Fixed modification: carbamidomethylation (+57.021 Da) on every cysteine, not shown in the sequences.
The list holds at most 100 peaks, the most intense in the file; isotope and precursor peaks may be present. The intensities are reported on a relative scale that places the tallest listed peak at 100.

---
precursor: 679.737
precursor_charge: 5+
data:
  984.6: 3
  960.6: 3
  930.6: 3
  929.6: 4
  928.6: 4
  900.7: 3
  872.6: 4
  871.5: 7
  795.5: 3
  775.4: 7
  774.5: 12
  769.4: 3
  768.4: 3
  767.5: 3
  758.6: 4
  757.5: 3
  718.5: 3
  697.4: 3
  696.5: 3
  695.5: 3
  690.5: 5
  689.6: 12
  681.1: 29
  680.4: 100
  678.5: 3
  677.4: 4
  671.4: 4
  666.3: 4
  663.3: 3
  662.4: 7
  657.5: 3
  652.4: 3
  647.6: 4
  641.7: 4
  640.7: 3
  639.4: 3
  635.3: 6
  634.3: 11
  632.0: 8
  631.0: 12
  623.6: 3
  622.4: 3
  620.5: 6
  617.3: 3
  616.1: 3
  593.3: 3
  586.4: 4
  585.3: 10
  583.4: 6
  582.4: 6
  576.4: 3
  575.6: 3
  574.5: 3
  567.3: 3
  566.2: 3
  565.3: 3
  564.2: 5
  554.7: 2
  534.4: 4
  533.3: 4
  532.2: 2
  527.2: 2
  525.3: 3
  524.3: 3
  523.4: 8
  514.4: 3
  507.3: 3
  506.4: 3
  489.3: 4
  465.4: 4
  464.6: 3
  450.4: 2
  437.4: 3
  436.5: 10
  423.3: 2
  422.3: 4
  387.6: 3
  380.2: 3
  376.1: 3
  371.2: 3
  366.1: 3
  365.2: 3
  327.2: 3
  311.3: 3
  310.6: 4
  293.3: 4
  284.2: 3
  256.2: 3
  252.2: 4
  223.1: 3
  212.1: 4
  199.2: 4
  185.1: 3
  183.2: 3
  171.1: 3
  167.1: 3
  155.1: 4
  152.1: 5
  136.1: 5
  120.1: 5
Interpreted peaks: none
Candidate peptides: not identified
Measured neutral mass: 3393.649 Da

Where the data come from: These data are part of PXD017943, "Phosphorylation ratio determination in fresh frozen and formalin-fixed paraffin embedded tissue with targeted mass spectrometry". Species of origin: Homo sapiens. The sample: material: fresh frozen brain tissue; clinical group: normal brain. Spectrometer: Orbitrap Fusion Lumos. Low-resolution MS/MS; allow 0.5 m/z on fragment masses.